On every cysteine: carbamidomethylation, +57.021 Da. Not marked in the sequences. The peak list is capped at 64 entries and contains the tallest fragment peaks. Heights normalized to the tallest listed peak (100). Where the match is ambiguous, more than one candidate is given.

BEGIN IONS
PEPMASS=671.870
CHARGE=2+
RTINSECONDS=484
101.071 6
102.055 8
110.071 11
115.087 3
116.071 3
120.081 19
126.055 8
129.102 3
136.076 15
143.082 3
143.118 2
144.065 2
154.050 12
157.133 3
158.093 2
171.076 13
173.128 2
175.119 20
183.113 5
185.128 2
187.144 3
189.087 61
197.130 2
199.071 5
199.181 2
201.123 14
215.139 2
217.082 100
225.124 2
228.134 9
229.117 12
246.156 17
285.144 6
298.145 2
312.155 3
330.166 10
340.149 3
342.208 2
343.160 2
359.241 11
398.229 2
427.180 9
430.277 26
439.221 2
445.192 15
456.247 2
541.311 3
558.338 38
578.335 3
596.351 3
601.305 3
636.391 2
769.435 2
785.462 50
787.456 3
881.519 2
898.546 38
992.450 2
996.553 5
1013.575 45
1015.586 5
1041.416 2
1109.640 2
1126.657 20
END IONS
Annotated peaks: 175.12 = y1 | 246.16 = y2 | 359.24 = y3 | 430.28 = y4 | 558.34 = y5 | 785.46 = y7 | 898.55 = y8 | 1013.58 = y9 | 1126.66 = y10 | 217.08 = b2 | 330.17 = b3 | 445.19 = b4 | 158.09 = y1-NH3 | 541.31 = y5-NH3 | 881.52 = y8-NH3 | 996.55 = y9-NH3 | 1109.64 = y10-NH3 | 199.07 = b2-H2O | 312.16 = b3-H2O | 427.18 = b4-H2O | 189.09 = a2 | 157.13 = AL-CO internal | 185.13 = AL internal | 201.12 = LD-CO internal | 228.13 = LN internal | 229.12 = LD internal | 342.21 = LDL internal | 343.16 = DLN internal | 456.25 = LDLN internal | 101.07 = Q immonium | 102.06 = E immonium
Top candidate: SELDLNLQALAR
Reliability: 99%
Elemental formula: C57H99N17O20
Monoisotopic mass: 1341.7252 Da
Cleavages seen: 9 of 11
Order not shown by the fragments: S1-E2, N6-L7

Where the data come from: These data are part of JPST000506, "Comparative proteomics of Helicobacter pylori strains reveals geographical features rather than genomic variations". Conditions of this sample: organism: Helicobacter pylori. Digestion of the proteins employed trypsin.